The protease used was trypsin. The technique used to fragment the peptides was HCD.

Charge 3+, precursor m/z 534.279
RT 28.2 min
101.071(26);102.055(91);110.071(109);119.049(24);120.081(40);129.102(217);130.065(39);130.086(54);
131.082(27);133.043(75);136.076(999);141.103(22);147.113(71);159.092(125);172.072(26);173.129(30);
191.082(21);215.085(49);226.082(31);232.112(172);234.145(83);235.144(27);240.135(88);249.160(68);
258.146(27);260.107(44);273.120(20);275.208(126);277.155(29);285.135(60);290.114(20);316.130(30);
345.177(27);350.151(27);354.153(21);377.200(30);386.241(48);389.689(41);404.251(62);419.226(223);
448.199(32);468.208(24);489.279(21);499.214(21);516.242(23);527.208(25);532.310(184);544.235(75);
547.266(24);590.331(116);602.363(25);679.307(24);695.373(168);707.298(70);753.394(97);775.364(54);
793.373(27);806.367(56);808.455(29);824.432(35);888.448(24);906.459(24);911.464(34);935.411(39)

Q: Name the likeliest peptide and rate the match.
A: EKVGEYSLYIGQSK (near certain)

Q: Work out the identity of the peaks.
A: immonium Y at 136.076, y4 at 419.226, y1-H2O at 129.102, y5 at 532.310, y6 at 695.373, a1 at 102.055, b2-H2O at 240.135, y2 at 234.145, y1 at 147.113, int(LY-CO) at 249.160, b7-H2O at 775.364, y1-NH3 at 130.086, y7 at 808.455, int(LY) at 277.155, b7 at 793.373, b2 at 258.146, y3-NH3 at 345.177, immonium Q at 101.071, b8 at 906.459, b8-H2O at 888.448, int(GQS) at 273.120